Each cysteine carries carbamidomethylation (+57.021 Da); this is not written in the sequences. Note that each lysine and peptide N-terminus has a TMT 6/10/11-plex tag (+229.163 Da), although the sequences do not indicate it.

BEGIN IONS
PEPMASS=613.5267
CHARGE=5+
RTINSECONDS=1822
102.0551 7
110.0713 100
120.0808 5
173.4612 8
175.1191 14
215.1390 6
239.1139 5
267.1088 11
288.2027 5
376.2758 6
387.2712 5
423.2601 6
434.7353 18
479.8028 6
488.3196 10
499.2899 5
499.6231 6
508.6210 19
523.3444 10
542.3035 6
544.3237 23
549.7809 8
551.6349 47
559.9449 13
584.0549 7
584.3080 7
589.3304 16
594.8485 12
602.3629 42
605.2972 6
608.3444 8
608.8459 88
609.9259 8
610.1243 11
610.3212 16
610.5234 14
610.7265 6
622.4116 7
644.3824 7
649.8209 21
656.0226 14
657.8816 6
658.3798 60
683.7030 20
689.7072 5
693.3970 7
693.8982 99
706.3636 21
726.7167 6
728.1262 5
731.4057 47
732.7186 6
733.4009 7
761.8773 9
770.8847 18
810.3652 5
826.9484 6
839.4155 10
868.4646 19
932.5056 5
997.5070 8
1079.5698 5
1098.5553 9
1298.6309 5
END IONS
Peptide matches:
1) KEELEEVAHELAETEHENTVLR	0.99
Precursor mass error: +1.5 ppm
Cleavages seen: 18 of 21
Species: Homo sapiens
Stretches of unproven order: K1-E3, A12-E13
Assignments:
m/z 110.0713: H immonium
m/z 693.8982: b8^2
m/z 608.8459: b6^2
m/z 658.3798: b7^2
m/z 731.4057: y6
m/z 551.6349: b10^3
m/z 602.3629: y5
m/z 544.3237: b5^2
m/z 649.8209: y11^2
m/z 706.3636: y12^2
m/z 868.4646: y7
m/z 508.6210: b9^3
m/z 434.7353: y7^2
m/z 770.8847: y13^2
m/z 610.3212: parent-17^5+i
m/z 589.3304: b11^3
m/z 610.5234: parent-17^5+2i
m/z 656.0226: b13^3
m/z 175.1191: y1
m/z 559.9449: y14^3
m/z 610.1243: parent-17^5
m/z 267.1088: int HE
m/z 839.4155: y14^2
m/z 488.3196: y4
m/z 1098.5553: y9
m/z 761.8773: y13-18^2
m/z 997.5070: y8
m/z 549.7809: y9^2
m/z 609.9259: parent-18^5
m/z 102.0551: E immonium
m/z 479.8028: b4^2
m/z 423.2601: b3^2
m/z 605.2972: y10-18^2
m/z 826.9484: b10^2
m/z 610.7265: parent-17^5+3i
m/z 732.7186: b15^3
m/z 387.2712: y3
m/z 239.1139: int HE-28
m/z 1298.6309: y11
m/z 288.2027: y2
m/z 689.7072: b14^3

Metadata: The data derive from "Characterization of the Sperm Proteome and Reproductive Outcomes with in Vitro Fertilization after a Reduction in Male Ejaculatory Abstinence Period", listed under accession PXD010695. The sample material stems from Homo sapiens. Recorded for this sample: material: sperm from semen; clinical group: normal. Protease: trypsin. Note that the data were acquired on Orbitrap Fusion with HCD fragmentation.